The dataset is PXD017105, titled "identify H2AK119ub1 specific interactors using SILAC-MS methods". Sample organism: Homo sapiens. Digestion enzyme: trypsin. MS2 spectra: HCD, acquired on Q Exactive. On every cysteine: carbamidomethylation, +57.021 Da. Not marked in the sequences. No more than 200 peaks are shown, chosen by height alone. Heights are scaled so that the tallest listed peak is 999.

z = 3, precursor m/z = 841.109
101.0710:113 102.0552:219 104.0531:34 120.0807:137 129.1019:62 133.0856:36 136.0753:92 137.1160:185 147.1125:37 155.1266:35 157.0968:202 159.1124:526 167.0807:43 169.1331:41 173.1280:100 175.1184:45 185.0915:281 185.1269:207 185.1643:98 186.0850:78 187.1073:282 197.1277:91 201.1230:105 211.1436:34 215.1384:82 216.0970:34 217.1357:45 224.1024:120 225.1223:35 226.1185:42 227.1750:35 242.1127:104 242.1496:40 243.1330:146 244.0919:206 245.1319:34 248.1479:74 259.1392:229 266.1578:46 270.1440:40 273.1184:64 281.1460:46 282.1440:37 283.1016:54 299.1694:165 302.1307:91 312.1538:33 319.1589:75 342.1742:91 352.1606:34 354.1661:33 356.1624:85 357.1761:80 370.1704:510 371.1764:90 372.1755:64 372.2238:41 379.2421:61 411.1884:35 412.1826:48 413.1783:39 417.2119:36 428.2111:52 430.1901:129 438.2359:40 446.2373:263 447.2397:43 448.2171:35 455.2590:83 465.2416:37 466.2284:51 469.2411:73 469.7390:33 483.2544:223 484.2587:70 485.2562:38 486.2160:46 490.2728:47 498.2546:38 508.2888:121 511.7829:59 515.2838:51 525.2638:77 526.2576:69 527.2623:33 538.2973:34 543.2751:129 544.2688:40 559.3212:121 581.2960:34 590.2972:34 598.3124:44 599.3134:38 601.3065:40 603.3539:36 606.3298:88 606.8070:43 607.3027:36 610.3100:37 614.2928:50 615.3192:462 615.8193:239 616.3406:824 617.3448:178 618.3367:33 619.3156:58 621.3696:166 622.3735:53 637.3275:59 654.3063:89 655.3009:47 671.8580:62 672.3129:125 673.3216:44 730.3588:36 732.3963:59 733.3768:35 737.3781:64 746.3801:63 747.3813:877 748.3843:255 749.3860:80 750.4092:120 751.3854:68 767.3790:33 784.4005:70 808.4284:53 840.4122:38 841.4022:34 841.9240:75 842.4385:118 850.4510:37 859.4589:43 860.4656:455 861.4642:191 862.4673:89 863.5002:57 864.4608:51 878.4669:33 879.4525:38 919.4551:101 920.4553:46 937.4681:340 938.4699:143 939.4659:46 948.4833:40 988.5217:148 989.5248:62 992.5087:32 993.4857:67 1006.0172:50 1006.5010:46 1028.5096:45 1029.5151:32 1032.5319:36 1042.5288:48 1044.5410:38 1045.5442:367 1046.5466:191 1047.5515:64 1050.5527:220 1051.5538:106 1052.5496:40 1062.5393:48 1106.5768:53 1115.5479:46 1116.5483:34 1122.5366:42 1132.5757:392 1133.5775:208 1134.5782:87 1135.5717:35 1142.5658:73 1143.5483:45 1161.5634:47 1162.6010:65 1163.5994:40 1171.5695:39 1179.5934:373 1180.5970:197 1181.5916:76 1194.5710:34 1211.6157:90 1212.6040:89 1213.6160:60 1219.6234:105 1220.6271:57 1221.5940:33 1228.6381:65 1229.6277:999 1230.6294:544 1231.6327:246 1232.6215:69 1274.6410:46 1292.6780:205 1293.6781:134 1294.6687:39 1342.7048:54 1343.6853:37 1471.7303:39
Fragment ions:
185.1269 → y1 +R(+10)
299.1694 → y2 +N
446.2373 → y3 +F
559.3212 → y4 +L
616.3406 → y5 +G
747.3813 → y6 +M
860.4656 → y7 +L
988.5217 → y8 +Q
1045.5442 → y9 +G
1132.5757 → y10 +S
1229.6277 → y11 +P
615.3192 → y11^2+
1342.7048 → y12 +L
671.8580 → y12^2+
187.1073 → b2 +SV
302.1307 → b3 +D
430.1901 → b4 +Q
543.2751 → b5 +L
672.3129 → b6 +E
808.4284 → b7 +K(+8)
937.4681 → b8 +E
469.2411 → b8^2+
1050.5527 → b9 +I
1179.5934 → b10 +E
590.2972 → b10^2+
1292.6780 → b11 +L
282.1440 → y2-NH3
730.3588 → y6-NH3
1028.5096 → y9-NH3
1115.5479 → y10-NH3
1211.6157 → y11-H2O
1212.6040 → y11-NH3
606.8070 → y11-NH3^2+
784.4005 → y14-NH3^2+
412.1826 → b4-H2O
525.2638 → b5-H2O
654.3063 → b6-H2O
919.4551 → b8-H2O
1032.5319 → b9-H2O
581.2960 → b10-H2O^2+
879.4525 → b16-NH3^2+
159.1124 → a2
515.2838 → a5
157.0968 → PS-CO internal
167.0807 → PS-H2O internal
185.0915 → PS internal
186.0850 → GQ internal
211.1436 → LP internal
215.1384 → LE-CO internal
216.0970 → DQ-CO internal
217.1357 → LM-CO internal
224.1024 → PSG-H2O internal
225.1223 → LE-H2O internal
242.1127 → PSG internal
242.1496 → QL internal
243.1330 → LE internal
244.0919 → DQ internal
245.1319 → LM internal
248.1479 → EK(+8)-H2O internal
266.1578 → EK(+8) internal
273.1184 → SGQ internal
354.1661 → EIE-H2O internal
357.1761 → DQL internal
370.1704 → PSGQ internal
372.1755 → EIE internal
379.2421 → LEK(+8) internal
483.2544 → PSGQL internal
485.2562 → EIEL internal
486.2160 → DQLE internal
614.2928 → PSGQLM internal
101.0710 → immonium Q
102.0552 → immonium E
104.0531 → immonium M
120.0807 → immonium F
371.1764 → PSGQ internal iso1
447.2397 → y3 iso1
469.7390 → b8^2+ iso1
484.2587 → PSGQL internal iso1
615.8193 → y11^2+ iso1
617.3448 → y5 iso1
673.3216 → b6 iso1
748.3843 → y6 iso1
749.3860 → y6 iso2
861.4642 → y7 iso1
862.4673 → y7 iso2
920.4553 → b8-H2O iso1
938.4699 → b8 iso1
939.4659 → b8 iso2
989.5248 → y8 iso1
1029.5151 → y9-NH3 iso1
1046.5466 → y9 iso1
1047.5515 → y9 iso2
1051.5538 → b9 iso1
1052.5496 → b9 iso2
1116.5483 → y10-NH3 iso1
1133.5775 → y10 iso1
1134.5782 → y10 iso2
1135.5717 → y10 iso3
1180.5970 → b10 iso1
1181.5916 → b10 iso2
1213.6160 → y11-NH3 iso1
1230.6294 → y11 iso1
1231.6327 → y11 iso2
1293.6781 → b11 iso1
Best hit: SVDQLEK(+8)EIELPSGQLMGLFNR(+10), 99%
Molecular formula: C97[13C]12H179N23[15N]6O36S
Theoretical neutral mass: 2520.3013 Da
Bond coverage: 20 of 21
Taxon: Homo sapiens
Stretches of unproven order: S1-V2